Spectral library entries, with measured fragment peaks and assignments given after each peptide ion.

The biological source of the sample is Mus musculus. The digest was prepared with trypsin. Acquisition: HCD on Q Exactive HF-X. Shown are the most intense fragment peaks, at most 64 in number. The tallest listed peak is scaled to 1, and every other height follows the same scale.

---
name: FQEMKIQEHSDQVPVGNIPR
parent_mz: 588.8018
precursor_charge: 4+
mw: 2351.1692
ms2:
  - [165.102, 0.201]
  - [169.134, 0.296, "int(VP-CO)"]
  - [173.129, 0.119]
  - [175.119, 0.266, "y(1)"]
  - [191.085, 0.136]
  - [197.129, 0.141, "int(VP)"]
  - [231.113, 0.188]
  - [255.145, 0.148, "y(2)-NH3"]
  - [272.172, 0.207, "y(2)"]
  - [276.134, 0.304, "b(2)"]
  - [286.155, 0.248]
  - [303.213, 0.184]
  - [319.686, 0.087, "y(6)-NH3 2+"]
  - [376.724, 0.353, "y(7) 2+"]
  - [390.253, 0.082]
  - [405.176, 0.160, "b(3)"]
  - [445.747, 0.068]
  - [463.231, 0.139]
  - [485.286, 0.131]
  - [499.309, 0.098]
  - [504.588, 0.434]
  - [556.321, 1.000, "y(5)"]
  - [570.777, 0.563]
  - [627.319, 0.276]
  - [649.345, 0.243]
  - [655.391, 0.392, "y(6)"]
  - [687.311, 0.298, "b(11) 2+"]
  - [695.824, 0.224]
  - [751.340, 0.608, "b(12) 2+"]
  - [752.451, 0.914]
  - [778.386, 0.226]
  - [791.417, 0.220]
  - [800.874, 0.242, "b(13) 2+"]
  - [820.945, 0.263]
  - [889.481, 0.296]
  - [890.484, 0.470]
  - [902.425, 0.053]
  - [902.939, 0.053]
  - [925.454, 0.154]
  - [930.432, 0.050]
  - [1034.486, 0.046]
  - [1065.533, 0.035]
  - [1076.563, 0.059]
  - [1097.518, 0.044]
  - [1098.502, 0.049]
  - [1153.575, 0.026]
  - [1171.568, 0.037]
  - [1196.581, 0.028]
  - [1226.543, 0.080]
  - [1325.634, 0.041]
  - [1381.699, 0.023]
Assignment confidence: near certain, 99%